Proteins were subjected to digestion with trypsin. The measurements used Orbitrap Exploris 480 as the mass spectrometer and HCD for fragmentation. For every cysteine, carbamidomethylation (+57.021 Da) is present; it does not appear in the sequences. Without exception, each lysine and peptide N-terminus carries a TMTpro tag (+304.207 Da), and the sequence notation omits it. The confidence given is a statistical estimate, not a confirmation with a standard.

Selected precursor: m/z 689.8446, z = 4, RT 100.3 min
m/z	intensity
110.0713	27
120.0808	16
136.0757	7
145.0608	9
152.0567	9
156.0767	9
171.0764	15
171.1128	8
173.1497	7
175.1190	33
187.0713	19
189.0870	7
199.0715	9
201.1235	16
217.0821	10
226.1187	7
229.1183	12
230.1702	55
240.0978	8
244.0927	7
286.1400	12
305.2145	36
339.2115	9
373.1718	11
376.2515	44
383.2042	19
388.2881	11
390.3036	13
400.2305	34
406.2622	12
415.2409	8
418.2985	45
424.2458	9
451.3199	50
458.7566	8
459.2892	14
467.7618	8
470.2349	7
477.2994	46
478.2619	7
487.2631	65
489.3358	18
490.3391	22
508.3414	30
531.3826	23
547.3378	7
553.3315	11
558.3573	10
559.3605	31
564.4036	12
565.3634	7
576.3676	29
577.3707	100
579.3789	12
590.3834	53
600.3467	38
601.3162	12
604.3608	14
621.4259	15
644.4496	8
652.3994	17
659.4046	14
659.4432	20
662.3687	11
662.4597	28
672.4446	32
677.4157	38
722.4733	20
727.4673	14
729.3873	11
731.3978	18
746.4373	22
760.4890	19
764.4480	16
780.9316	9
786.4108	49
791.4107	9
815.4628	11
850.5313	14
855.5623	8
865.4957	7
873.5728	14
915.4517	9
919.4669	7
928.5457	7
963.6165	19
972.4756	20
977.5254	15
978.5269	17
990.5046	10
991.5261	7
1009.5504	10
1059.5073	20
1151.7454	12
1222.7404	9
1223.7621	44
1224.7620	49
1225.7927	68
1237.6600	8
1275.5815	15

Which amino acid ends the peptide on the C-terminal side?
R, that is, arginine.

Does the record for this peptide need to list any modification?
No, there is none to report.

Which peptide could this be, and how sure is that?
ATLSSTSGLDLMSESGEGEISPQR
Match confidence: 99%
Also possible: none

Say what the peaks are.
175.1190	y1
244.0927	int(GEG)
286.1400	int(GLD)
305.2145	cleaved tag
373.1718	int(SGLD)
376.2515	b1
383.2042	y3-NH3
400.2305	y3
459.2892	b2-H2O
470.2349	y4-NH3
477.2994	b2
487.2631	y4
590.3834	b3
600.3467	y5
659.4046	b4-H2O
677.4157	b4
729.3873	y6
746.4373	b5-H2O
764.4480	b5
786.4108	y7
865.4957	b6
915.4517	y8
972.4756	y9
1009.5504	b8
1059.5073	y10
1237.6600	b10
1275.5815	y12